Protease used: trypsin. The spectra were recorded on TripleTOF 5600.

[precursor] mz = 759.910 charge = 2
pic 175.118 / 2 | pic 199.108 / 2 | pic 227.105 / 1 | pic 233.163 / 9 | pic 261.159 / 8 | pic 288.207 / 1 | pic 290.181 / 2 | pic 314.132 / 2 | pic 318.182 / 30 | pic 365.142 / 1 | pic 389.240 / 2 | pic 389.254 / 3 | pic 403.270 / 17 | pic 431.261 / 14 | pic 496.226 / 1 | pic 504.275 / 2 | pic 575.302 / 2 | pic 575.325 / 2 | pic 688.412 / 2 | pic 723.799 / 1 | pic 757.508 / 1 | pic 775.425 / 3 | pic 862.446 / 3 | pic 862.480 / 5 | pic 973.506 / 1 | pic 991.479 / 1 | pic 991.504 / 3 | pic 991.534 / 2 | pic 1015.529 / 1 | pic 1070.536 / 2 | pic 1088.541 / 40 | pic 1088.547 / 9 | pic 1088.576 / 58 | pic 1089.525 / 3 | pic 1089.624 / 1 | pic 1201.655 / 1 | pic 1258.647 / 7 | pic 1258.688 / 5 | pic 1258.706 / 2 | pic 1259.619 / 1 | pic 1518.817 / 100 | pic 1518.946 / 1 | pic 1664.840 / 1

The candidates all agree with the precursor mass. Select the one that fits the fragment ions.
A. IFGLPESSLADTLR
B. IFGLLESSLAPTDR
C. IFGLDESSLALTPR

A - IFGLPESSLADTLR. Matched fragment ions of the b and y series: 16 for A, 7 for B and 7 for C.

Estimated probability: 99%
Peak annotations:
y1: 175.118
a2: 233.163
b2: 261.159
y2: 288.207
a3: 290.181
int(PES): 314.132
b3: 318.182
y3: 389.254
a4: 403.270
b4: 431.261
y4: 504.275
y5: 575.325
y6: 688.412
y7: 775.425
y8: 862.446
y9-H2O: 973.506
y9: 991.504
b10: 1015.529
y10-H2O: 1070.536
y10: 1088.547
y11: 1201.655
y12: 1258.647
p: 1518.817